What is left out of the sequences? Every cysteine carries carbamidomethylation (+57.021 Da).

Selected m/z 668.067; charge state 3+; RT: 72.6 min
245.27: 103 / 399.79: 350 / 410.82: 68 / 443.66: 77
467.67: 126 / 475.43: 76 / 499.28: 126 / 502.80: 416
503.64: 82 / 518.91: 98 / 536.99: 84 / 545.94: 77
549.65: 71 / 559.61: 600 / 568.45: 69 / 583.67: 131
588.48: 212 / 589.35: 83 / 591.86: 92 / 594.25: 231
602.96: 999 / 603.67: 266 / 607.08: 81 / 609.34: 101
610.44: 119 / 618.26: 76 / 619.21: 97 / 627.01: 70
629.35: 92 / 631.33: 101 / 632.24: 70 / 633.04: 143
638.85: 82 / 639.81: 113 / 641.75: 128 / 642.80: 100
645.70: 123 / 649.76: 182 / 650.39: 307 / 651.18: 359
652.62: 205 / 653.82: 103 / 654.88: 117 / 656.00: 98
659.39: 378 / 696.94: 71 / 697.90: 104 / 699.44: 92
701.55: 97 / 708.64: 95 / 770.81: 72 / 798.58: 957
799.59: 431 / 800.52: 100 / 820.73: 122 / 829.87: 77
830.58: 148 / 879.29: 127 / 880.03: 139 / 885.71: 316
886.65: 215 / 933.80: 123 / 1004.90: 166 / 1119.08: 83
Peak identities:
- b11 2+, 602.96
- y7, 798.58
- b10 2+, 559.61
- y7 M+1, 799.59
- b9 2+, 502.80
- b12 2+, 651.18
- y7 2+, 399.79
- y8, 885.71
- y8 M+1, 886.65
- y5, 588.48
- b9, 1004.90
- b16 2+, 879.29
- b8 2+, 467.67
- b8, 933.80
- b7, 820.73
- b5, 610.44
- y6, 701.55
- y11 2+, 591.86
- y5 M+1, 589.35
- y8 2+, 443.66
- y4, 475.43
- y13 2+, 696.94
- b7 2+, 410.82
Best candidate: ERPQVPIIALSPIIQTAR
Posterior probability: 99%
Modified residues: none; Molecular formula: C90H156N26O25; Calculated monoisotopic mass: 2001.1735 Da; Backbone bonds with an ion: 10 of 17; Measured neutral mass: 2001.179 Da

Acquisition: Proteolytic enzyme: trypsin. Instrument of acquisition: LTQ Orbitrap Elite. Fragment masses are of low resolution, good to about 0.5 m/z.